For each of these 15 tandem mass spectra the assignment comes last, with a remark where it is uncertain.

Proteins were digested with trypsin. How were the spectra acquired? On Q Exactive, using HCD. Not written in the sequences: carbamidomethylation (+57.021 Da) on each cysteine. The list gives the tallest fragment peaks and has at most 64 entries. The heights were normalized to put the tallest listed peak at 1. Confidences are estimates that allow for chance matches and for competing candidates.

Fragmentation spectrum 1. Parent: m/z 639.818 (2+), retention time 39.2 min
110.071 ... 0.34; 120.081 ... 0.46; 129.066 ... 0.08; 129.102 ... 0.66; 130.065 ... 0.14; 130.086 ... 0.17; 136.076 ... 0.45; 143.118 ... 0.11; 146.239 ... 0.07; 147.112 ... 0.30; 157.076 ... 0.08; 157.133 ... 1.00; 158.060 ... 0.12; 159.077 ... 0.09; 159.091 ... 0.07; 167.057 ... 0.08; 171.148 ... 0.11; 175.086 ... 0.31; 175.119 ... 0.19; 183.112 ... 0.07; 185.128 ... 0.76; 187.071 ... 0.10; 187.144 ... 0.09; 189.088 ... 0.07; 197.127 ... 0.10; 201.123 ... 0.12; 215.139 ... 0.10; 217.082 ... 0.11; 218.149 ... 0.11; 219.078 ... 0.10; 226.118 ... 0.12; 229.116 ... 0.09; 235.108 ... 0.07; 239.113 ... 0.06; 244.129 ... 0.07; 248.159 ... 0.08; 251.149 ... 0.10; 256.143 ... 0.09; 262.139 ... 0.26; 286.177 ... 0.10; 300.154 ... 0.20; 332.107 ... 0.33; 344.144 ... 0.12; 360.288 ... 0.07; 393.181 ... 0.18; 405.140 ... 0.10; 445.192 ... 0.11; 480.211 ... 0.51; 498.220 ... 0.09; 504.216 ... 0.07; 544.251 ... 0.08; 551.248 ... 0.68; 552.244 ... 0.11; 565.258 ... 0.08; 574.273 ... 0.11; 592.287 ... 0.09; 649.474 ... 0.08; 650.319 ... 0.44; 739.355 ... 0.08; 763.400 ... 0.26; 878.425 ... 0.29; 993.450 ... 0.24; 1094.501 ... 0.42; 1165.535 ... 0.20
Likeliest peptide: LATDDLVASMDK - firm
Fragment annotation:
y1	147.11
y2	262.14
y3	393.18
y4	480.21
y5	551.25
y6	650.32
y7	763.40
y8	878.43
y9	993.45
y10	1094.50
y11	1165.54
b2	185.13
b3	286.18
y1-H2O	129.10
y1-NH3	130.09
y2-H2O	244.13
y11-H2O++	574.27
b5-H2O	498.22
a2	157.13
internal AS	159.08
internal TD-CO	189.09
internal DL-CO	201.12
internal TD	217.08
internal SM	219.08
internal DL	229.12
internal TDD	332.11
internal DDL	344.14
internal ASMD	405.14
internal TDDL	445.19

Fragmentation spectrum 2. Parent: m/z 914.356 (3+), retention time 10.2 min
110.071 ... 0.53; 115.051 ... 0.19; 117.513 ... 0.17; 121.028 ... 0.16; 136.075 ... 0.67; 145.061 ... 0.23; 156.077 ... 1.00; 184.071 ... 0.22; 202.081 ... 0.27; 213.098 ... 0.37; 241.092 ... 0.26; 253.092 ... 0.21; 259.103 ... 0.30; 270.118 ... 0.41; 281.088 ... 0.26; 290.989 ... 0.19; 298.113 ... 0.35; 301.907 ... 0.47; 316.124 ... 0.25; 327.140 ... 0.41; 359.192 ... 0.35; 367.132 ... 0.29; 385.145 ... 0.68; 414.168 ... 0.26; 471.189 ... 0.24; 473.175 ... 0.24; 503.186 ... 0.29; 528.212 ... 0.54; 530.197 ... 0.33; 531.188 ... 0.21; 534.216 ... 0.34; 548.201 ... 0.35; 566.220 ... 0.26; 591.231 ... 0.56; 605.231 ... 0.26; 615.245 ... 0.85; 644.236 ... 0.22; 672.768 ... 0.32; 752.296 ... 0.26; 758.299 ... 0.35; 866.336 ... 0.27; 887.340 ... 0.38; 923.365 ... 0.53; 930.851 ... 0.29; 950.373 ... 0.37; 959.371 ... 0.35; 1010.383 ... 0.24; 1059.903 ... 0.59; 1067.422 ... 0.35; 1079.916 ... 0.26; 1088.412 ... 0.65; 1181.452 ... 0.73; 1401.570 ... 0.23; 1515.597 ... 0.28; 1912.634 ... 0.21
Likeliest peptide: unidentified

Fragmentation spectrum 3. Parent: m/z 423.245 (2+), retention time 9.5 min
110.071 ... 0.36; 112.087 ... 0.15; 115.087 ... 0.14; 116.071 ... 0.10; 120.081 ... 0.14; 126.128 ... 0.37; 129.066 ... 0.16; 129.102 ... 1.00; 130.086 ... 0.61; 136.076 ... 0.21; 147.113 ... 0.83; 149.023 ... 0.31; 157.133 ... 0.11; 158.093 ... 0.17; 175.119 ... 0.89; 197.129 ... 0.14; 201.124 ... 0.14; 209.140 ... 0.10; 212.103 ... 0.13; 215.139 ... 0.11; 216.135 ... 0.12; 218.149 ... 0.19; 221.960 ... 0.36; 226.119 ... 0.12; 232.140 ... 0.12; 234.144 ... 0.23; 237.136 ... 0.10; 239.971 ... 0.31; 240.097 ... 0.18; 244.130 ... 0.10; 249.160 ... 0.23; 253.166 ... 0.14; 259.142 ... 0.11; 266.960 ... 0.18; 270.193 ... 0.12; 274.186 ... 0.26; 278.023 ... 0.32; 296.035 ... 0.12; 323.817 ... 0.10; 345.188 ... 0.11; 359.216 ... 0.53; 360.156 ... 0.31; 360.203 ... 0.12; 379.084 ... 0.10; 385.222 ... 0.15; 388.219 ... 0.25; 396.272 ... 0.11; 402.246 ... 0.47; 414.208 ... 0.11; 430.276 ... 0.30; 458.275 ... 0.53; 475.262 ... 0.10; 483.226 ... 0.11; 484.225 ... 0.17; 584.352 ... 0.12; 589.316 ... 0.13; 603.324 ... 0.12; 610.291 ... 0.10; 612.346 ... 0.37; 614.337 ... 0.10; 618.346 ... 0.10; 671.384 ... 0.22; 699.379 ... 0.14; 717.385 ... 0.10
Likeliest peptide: RTSLPGSK - tentative
Fragment annotation:
y1	147.11
y2	234.14
y4	388.22
b3	345.19
b4	458.28
b6	612.35
b7	699.38
y1-H2O	129.10
y1-NH3	130.09
y2-H2O	216.14
a4	430.28
a6	584.35
a7	671.38
immonium R-NH3	112.09

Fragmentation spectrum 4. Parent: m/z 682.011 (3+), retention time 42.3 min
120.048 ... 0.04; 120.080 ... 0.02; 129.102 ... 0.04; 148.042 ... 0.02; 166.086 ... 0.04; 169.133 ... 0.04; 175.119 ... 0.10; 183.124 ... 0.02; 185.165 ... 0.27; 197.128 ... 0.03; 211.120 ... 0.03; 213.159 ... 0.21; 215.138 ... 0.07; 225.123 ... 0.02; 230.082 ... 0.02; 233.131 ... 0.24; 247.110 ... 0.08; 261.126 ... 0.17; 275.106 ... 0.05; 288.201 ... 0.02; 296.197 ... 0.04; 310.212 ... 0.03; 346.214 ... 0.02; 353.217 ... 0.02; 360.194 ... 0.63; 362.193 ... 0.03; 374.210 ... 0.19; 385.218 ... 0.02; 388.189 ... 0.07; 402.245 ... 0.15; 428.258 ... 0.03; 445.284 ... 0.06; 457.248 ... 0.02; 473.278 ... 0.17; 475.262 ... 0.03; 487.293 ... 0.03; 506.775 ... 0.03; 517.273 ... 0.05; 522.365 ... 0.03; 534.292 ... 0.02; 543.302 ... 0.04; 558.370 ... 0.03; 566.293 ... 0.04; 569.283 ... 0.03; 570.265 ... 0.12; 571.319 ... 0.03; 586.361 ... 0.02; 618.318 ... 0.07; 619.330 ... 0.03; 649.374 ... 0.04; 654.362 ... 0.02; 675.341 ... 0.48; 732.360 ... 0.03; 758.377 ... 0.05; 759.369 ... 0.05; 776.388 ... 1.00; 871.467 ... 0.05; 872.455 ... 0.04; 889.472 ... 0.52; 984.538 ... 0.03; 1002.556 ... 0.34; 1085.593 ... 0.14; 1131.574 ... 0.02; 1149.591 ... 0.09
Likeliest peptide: no reliable match

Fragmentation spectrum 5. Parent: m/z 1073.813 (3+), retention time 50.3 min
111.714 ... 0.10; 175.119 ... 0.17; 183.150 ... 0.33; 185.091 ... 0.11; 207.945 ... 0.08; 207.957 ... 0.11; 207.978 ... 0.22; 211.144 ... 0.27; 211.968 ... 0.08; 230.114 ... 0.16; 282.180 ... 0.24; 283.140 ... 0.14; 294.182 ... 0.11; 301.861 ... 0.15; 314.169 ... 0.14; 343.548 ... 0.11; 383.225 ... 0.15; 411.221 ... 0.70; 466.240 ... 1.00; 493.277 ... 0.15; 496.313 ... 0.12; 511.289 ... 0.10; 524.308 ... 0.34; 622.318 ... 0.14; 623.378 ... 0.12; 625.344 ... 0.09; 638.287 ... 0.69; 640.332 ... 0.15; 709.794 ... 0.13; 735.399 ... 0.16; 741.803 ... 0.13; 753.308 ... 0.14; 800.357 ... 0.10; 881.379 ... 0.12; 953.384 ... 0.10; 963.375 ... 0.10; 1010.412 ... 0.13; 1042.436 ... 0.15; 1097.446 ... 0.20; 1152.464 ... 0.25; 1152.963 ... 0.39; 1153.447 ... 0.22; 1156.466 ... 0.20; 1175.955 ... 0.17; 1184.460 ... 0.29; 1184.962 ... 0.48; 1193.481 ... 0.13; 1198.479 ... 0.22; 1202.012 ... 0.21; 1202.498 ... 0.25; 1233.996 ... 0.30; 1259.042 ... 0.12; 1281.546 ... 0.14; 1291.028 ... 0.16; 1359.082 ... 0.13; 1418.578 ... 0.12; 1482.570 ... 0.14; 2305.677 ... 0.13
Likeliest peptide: GATPLAEIVGYGTSADAYHM(ox)TSGAEDGDGAYR - good
Fragment annotation:
y1	175.12
y4	466.24
y6	638.29
y7	753.31
y9	953.38
y10	1010.41
y11	1097.45
y12	1198.48
y14	1482.57
y14++	741.80
y23++	1184.46
y24++	1234.00
b3	230.11
b6	511.29
b7	640.33
y14-CH4SO++	709.79
y23-CH4SO++	1152.46
y23-NH3++	1175.96
y24-CH4SO++	1202.01
y25-H2O++	1281.55
b6-H2O	493.28
b7-H2O	622.32
b8-H2O	735.40
internal PLA	282.18
internal LAE	314.17
internal ATPL	383.23
internal PLAE	411.22
internal PLAEI	524.31
internal PLAEIV	623.38
y23-CH4SO++ iso1	1152.96
y23++ iso1	1184.96

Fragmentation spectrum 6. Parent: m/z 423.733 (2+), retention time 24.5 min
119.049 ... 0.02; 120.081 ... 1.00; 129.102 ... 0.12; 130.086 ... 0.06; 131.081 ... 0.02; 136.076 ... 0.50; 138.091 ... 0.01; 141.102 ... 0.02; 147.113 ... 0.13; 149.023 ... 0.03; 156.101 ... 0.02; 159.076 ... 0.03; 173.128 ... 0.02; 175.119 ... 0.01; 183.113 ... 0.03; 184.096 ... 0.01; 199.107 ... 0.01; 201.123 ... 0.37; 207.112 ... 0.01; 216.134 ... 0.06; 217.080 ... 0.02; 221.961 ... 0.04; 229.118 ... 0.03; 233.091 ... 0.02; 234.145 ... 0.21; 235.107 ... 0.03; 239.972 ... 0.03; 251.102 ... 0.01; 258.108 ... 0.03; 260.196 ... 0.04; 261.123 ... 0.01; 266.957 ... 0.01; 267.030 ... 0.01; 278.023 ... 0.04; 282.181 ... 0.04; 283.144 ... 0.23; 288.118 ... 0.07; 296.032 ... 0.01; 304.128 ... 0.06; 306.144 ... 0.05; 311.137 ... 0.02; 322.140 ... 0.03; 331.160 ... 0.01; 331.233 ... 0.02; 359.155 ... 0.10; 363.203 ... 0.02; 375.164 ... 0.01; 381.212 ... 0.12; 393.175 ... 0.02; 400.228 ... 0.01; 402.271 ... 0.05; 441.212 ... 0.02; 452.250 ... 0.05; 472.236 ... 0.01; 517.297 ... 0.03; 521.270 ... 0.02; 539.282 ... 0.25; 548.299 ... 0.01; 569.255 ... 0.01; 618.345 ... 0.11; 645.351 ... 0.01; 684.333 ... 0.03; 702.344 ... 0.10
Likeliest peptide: DLTDAAIK - good
Fragment annotation:
y1	147.11
y2	260.20
y3	331.23
y4	402.27
y5	517.30
y6	618.35
b2	229.12
y1-H2O	129.10
y1-NH3	130.09
b6-H2O	569.26
a2	201.12

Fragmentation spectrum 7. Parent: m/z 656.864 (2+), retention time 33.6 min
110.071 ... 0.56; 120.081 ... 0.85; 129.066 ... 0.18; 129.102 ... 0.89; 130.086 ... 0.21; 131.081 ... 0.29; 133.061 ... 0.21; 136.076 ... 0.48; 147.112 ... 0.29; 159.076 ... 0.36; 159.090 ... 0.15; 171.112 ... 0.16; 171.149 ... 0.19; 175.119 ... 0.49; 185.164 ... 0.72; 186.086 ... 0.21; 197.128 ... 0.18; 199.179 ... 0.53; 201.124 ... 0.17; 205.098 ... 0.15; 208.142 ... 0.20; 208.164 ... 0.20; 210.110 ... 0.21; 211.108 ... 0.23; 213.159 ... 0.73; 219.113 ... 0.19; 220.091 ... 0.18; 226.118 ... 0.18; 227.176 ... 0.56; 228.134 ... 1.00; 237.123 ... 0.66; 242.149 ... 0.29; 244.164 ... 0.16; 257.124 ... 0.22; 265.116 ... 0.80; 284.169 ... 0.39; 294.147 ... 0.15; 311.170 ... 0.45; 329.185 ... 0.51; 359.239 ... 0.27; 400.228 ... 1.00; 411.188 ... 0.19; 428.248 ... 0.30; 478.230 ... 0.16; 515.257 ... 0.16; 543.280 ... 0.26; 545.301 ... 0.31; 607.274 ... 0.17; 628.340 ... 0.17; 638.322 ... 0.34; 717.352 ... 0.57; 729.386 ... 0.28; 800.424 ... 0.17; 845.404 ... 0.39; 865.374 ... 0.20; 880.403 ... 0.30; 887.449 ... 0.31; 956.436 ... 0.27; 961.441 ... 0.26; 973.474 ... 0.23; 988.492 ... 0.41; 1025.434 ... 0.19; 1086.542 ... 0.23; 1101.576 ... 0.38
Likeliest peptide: LLLQQGDADIAR - tentative; or LLIQQGDADIAR - tentative
The I/L forms fit the peaks equally well.
Fragment annotation, taking the likeliest candidate:
y1	175.12
y3	359.24
y5	545.30
y7	717.35
y8	845.40
y9	973.47
y10	1086.54
b2	227.18
y9-NH3	956.44
y9-H2O++	478.23
a2	199.18

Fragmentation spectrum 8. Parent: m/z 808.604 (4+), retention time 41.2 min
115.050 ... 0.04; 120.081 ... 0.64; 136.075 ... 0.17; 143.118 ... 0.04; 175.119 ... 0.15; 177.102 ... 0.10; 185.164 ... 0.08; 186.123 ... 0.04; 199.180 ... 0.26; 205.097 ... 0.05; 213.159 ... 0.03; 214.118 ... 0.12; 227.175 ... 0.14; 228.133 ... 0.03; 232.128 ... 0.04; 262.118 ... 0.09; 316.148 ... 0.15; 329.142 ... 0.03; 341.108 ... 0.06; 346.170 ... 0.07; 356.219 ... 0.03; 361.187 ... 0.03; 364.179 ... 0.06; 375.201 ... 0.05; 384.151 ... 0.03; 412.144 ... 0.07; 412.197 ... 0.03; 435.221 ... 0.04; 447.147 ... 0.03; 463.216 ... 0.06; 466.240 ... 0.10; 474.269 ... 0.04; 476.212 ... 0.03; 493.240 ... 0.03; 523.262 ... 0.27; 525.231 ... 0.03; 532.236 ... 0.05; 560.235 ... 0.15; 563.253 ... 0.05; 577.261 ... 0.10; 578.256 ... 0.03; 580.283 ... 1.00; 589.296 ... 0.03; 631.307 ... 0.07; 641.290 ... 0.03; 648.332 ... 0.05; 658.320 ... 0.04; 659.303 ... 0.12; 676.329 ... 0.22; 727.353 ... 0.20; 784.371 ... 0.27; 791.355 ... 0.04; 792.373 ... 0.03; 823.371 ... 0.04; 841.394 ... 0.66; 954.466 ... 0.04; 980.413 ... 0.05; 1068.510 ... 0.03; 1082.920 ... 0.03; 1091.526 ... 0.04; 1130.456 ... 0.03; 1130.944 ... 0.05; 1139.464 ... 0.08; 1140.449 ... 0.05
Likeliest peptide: none found

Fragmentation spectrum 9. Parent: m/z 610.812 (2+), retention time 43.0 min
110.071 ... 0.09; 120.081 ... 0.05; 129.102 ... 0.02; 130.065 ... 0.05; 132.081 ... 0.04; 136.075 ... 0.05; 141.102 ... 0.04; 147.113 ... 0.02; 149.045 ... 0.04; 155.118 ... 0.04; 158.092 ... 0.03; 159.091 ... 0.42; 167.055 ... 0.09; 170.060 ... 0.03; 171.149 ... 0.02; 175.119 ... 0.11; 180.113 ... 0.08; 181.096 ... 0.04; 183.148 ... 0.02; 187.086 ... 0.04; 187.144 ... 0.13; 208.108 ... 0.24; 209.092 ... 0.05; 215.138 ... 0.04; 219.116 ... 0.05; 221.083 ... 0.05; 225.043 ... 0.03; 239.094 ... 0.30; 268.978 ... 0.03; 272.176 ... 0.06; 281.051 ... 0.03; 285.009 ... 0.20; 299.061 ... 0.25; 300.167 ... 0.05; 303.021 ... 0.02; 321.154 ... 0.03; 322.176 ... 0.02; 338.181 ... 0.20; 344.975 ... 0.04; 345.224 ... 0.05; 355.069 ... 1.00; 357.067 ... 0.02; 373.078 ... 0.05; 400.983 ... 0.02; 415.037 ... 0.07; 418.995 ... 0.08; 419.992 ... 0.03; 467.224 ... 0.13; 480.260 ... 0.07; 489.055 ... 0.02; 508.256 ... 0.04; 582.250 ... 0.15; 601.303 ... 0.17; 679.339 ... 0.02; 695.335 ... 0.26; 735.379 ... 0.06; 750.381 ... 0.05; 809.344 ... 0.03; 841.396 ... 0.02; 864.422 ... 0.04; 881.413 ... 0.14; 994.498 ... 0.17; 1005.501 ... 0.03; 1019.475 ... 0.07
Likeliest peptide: QPLWLDEYR picked at isotope +1 - good
Fragment annotation:
y1	175.12
y2	338.18
y3	467.22
y4	582.25
y5	695.34
y6	881.41
y7	994.50
y1-NH3	158.09
y2-NH3	321.15
b2-H2O	208.11
b2-NH3	209.09
b3-NH3	322.18
b4-NH3	508.26
b6-H2O	735.38
b7-H2O	864.42
p-H2O++	601.30
immonium Y	136.08
immonium W	159.09

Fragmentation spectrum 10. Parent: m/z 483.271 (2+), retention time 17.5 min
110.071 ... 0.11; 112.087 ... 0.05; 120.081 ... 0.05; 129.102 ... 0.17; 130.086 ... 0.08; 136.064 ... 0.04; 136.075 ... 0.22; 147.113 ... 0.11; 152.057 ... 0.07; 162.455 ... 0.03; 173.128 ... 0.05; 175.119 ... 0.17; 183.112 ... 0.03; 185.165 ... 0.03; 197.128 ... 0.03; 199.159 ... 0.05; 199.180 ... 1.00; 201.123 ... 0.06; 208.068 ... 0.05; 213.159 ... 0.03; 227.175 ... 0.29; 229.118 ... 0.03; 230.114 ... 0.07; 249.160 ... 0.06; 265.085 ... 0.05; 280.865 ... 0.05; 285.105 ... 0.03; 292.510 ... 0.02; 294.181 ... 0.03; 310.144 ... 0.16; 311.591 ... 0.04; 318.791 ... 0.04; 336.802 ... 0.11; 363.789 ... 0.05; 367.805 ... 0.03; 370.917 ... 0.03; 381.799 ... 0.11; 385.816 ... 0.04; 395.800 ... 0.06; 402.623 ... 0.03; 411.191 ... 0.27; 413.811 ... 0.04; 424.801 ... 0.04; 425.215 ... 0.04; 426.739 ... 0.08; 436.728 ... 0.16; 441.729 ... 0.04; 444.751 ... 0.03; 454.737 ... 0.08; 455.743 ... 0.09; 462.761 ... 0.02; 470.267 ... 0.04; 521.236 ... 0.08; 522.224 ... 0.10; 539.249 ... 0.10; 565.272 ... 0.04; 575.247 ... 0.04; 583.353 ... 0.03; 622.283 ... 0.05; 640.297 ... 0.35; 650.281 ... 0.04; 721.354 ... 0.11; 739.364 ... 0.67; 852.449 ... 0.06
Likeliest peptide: no confident match

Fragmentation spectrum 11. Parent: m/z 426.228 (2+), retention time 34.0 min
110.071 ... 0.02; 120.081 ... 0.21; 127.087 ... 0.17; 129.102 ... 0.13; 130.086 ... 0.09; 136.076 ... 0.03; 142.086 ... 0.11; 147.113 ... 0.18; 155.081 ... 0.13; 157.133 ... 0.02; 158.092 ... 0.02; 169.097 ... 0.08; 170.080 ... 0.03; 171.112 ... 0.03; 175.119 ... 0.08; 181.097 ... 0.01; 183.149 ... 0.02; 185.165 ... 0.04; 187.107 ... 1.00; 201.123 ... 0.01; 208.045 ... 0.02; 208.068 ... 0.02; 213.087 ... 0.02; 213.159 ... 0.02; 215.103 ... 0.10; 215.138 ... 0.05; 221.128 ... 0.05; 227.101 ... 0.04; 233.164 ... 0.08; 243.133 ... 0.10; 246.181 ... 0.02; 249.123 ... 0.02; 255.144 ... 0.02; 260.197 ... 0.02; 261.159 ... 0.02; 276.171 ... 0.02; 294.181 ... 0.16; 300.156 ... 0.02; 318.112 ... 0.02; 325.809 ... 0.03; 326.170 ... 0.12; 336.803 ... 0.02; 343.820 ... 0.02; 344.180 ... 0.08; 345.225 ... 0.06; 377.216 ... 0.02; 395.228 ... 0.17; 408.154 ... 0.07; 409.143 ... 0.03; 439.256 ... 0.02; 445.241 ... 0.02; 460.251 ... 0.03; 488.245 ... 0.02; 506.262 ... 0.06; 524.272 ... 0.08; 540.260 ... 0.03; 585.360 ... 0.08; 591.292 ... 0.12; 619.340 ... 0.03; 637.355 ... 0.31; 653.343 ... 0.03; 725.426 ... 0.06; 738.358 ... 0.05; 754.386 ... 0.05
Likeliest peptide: DVLETFK - good
Fragment annotation:
y1	147.11
y2	294.18
y3	395.23
y4	524.27
y5	637.36
b2	215.10
y1-H2O	129.10
y1-NH3	130.09
y2-H2O	276.17
y3-H2O	377.22
y4-H2O	506.26
y5-H2O	619.34
a2	187.11
internal VL-CO	185.17
internal VL	213.16
internal LE-CO	215.14
internal TF-CO	221.13
internal LE	243.13
internal TF	249.12
internal LET-H2O	326.17
internal LET	344.18
immonium F	120.08

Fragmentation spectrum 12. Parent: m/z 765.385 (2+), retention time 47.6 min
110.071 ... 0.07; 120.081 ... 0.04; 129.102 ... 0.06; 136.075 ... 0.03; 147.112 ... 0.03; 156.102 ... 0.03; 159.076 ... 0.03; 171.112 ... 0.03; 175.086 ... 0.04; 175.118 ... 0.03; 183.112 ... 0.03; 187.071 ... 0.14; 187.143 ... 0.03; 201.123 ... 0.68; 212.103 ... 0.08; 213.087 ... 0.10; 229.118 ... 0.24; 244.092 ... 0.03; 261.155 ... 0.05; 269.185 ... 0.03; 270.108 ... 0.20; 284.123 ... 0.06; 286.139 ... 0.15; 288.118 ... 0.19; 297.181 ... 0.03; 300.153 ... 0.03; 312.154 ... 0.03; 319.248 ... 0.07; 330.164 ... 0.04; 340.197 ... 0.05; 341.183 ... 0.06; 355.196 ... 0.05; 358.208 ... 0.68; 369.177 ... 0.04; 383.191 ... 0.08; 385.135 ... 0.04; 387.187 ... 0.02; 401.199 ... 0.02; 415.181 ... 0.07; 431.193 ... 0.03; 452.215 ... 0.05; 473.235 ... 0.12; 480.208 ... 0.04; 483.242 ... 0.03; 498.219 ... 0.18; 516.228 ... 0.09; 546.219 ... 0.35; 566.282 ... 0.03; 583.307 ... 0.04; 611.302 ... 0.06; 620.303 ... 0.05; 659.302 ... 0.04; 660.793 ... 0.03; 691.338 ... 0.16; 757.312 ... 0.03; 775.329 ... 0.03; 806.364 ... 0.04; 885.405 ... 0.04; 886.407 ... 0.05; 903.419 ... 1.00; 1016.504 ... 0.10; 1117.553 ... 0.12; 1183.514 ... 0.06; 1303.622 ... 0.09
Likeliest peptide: none found

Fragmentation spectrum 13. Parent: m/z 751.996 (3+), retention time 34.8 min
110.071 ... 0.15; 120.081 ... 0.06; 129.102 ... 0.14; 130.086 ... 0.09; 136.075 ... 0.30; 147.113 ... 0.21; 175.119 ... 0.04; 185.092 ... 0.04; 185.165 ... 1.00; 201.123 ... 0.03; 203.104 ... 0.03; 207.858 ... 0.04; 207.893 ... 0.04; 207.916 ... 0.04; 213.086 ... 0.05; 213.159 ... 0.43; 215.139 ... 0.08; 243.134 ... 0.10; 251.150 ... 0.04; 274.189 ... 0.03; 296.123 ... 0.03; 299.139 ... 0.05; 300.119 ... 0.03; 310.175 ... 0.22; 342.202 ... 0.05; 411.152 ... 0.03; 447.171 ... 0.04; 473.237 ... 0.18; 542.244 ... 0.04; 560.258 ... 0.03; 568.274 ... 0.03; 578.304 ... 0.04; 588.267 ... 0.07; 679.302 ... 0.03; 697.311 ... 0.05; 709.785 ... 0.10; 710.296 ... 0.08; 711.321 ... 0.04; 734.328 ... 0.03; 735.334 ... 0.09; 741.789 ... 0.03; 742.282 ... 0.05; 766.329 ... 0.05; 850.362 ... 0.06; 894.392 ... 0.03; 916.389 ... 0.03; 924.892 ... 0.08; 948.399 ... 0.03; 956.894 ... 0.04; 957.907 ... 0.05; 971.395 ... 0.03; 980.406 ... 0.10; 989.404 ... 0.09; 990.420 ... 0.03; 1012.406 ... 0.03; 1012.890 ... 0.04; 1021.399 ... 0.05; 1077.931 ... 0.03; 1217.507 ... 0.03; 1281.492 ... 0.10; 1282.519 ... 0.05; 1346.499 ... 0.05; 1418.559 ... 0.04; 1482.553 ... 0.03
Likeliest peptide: VLETTDLHSNM(ox)M(ox)DFDYYK - firm
Fragment annotation:
y1	147.11
y2	310.18
y3	473.24
y4	588.27
y5	735.33
y6	850.36
y11	1482.55
y11++	741.79
y15++	956.89
y16++	1021.40
b2	213.16
b3	342.20
y1-H2O	129.10
y1-NH3	130.09
y11-CH4SO	1418.56
y11-CH4SO++	709.79
y15-CH4SO++	924.89
y16-H2O++	1012.41
y16-NH3++	1012.89
a2	185.17
internal TT-H2O	185.09
internal TT	203.10
internal LE-CO	215.14
internal LE	243.13
internal LH	251.15
internal ETTD	447.17
immonium H	110.07
immonium F	120.08
immonium Y	136.08

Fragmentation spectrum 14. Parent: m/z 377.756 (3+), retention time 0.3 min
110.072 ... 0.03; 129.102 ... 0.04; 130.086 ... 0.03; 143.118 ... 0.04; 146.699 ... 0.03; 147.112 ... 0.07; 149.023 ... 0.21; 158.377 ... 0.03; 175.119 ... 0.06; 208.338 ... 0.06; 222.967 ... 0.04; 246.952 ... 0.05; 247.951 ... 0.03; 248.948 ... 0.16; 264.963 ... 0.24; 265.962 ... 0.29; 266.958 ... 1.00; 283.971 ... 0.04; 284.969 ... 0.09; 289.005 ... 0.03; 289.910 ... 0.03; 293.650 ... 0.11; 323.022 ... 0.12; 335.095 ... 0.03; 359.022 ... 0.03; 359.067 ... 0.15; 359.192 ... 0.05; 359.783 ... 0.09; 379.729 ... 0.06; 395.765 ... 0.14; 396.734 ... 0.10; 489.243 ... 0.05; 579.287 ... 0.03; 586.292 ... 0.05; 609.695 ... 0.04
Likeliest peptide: none found

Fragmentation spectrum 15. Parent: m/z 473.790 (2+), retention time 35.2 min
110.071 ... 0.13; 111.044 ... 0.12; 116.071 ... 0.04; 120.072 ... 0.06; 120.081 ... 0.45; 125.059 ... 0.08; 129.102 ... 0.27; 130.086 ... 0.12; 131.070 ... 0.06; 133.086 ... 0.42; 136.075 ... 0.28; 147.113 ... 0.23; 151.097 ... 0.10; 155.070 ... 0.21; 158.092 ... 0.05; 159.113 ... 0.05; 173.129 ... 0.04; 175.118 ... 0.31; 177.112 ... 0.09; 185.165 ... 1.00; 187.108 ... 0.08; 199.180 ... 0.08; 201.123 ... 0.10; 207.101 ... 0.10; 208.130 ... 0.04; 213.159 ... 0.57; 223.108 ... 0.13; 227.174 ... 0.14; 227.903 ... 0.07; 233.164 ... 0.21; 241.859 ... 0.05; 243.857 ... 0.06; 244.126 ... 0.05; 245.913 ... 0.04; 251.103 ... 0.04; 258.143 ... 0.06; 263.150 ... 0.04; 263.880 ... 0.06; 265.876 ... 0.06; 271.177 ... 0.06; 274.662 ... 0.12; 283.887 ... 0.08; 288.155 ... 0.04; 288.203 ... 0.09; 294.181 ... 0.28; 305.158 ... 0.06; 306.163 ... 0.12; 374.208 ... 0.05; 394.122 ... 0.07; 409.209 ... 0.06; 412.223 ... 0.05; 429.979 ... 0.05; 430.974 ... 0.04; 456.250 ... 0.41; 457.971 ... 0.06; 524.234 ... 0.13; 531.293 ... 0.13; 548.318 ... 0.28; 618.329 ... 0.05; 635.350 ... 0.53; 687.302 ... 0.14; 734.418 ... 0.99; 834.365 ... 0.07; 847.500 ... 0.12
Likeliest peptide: VLVSPYLR - good
Fragment annotation:
y1	175.12
y2	288.20
y4	548.32
y4++	274.66
y5	635.35
y6	734.42
y7	847.50
b2	213.16
y1-NH3	158.09
y2-NH3	271.18
y4-NH3	531.29
y5-NH3	618.33
a2	185.17
internal VS-CO	159.11
internal VS	187.11
internal PYL	374.21
immonium Y	136.08